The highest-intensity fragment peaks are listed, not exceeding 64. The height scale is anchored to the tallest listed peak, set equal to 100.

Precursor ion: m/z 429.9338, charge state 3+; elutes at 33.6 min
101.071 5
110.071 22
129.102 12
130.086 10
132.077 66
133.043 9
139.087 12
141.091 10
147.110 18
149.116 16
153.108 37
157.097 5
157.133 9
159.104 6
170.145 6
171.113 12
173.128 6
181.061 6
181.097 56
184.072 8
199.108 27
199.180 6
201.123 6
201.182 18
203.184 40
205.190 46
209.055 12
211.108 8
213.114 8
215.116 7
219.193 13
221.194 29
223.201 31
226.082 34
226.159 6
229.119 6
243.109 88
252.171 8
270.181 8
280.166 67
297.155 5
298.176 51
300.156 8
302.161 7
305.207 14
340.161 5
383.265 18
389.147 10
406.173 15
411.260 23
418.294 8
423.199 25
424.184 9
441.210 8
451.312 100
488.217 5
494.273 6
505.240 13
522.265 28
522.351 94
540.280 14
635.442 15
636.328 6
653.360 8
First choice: NQPTVIIAK[iTRAQ8plex], 0.99
PTMs: an iTRAQ 8-plex tag on K9
Calculated mass: 1286.7865 Da
Bonds covered: 7 of 8
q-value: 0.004
Source protein: Transketolase (TKT, A0A8C2SJN3)
Taxon: Capra hircus
Measured neutral mass: 1286.780 Da
Order taken from the database: N1-Q2
Annotation: 101.071 (imm. Q), 215.116 (a2), 226.082 (b2-NH3), 226.159 (y1²⁺), 243.109 (b2), 280.166 (int(PTV-H2O)), 298.176 (int(PTV)), 340.161 (b3), 411.260 (int(PTVI)), 423.199 (b4-H2O), 424.184 (b4-NH3), 441.210 (b4), 451.312 (y1), 522.265 (b5-H2O), 522.351 (y2), 540.280 (b5), 635.442 (y3), 636.328 (b6-NH3), 653.360 (b6)

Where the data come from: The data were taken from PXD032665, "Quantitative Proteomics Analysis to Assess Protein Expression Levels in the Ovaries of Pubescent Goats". The sample is from Capra hircus. Conditions of this sample: strain: Anhui white goat; material: ovary; itraq mix: prepubertal and pubertal ovaries. Protease used: trypsin. The instrument was Q Exactive HF.